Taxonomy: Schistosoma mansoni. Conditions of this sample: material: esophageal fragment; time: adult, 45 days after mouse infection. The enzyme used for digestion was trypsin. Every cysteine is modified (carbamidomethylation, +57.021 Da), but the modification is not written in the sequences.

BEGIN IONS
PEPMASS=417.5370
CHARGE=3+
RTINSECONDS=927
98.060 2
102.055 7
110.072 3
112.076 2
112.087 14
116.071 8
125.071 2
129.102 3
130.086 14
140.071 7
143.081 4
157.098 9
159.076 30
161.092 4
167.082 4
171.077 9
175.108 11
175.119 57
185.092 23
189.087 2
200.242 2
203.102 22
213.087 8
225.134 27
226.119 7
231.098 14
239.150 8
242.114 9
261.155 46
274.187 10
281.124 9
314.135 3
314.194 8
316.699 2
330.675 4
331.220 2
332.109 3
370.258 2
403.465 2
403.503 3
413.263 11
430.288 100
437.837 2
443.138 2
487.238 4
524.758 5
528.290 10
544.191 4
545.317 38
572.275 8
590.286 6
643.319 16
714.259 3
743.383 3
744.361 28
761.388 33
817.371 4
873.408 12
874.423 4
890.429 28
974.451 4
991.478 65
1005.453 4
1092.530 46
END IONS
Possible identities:
1. ASTTETDDVRR, probability 0.99
Monoisotopic mass: 1249.5899 Da | Error: -0.5 ppm | Bond coverage: 10 of 10 | Neutral mass: 1249.589 Da | Order taken from the database: none
Peaks accounted for: 175.12: y1, 331.22: y2, 430.29: y3, 545.32: y4, 330.68: y5^2+, 761.39: y6, 890.43: y7, 991.48: y8, 1092.53: y9, 590.29: y10^2+, 159.08: b2, 314.19: y2-17, 413.26: y3-17, 528.29: y4-17, 643.32: y5-17, 743.38: y6-18, 744.36: y6-17, 873.41: y7-17, 974.45: y8-17, 487.24: y8-18^2+, 242.11: b3-18, 161.09: internal-ST-28, 171.08: internal-ST-18, 175.11: internal-TT-28, 185.09: internal-TT-18, 189.09: internal-ST, 203.10: internal-TT, 213.09: internal-TE-18, 231.10: internal-TE, 332.11: internal-TDD, 102.06: immonium E, 112.09: immonium R-17